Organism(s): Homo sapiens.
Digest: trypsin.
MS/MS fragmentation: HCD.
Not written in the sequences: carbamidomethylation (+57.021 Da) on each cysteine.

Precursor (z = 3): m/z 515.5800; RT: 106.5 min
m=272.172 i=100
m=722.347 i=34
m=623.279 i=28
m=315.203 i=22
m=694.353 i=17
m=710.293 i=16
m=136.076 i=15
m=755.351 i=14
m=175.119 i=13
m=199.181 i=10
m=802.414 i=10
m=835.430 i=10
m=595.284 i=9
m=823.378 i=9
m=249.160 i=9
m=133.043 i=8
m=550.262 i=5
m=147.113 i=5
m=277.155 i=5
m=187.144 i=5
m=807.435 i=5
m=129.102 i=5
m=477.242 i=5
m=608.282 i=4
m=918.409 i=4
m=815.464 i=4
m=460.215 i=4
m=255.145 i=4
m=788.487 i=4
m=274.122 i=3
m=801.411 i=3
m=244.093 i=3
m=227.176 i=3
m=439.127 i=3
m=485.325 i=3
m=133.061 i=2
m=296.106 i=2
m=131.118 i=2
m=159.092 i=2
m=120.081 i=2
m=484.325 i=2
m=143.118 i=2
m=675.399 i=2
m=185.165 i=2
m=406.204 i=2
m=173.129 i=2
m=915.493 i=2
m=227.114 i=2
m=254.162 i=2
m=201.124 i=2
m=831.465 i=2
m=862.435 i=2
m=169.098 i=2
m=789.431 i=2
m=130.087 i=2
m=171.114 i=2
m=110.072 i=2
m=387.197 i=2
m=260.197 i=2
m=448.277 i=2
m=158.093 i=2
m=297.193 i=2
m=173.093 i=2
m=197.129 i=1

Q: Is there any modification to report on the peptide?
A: No modification to report.

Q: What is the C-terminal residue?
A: Arginine, i.e. R.

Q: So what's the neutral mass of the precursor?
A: 1543.718 Da. Working: subtract the proton mass 1.00728 from the m/z, then multiply by 3.

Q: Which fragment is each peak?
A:
  175.119 y1
  272.172 y2
  387.197 y3
  550.262 y4
  710.293 y5
  823.378 y6
  460.215 b4
  623.279 b5
  722.347 b6
  835.430 b7
  158.093 y1-NH3
  254.162 y2-H2O
  255.145 y2-NH3
  227.114 b2-NH3
  595.284 a5
  694.353 a6
  807.435 a7
  274.122 int. LC
  439.127 int. CYD
  133.043 Imm-C(cam)
  136.076 Imm-Y

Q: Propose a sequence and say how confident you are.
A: SRESYVLCYDPR
Match probability: 0.99

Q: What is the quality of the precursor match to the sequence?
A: Computed m/z 515.5769, giving +6.0 ppm error.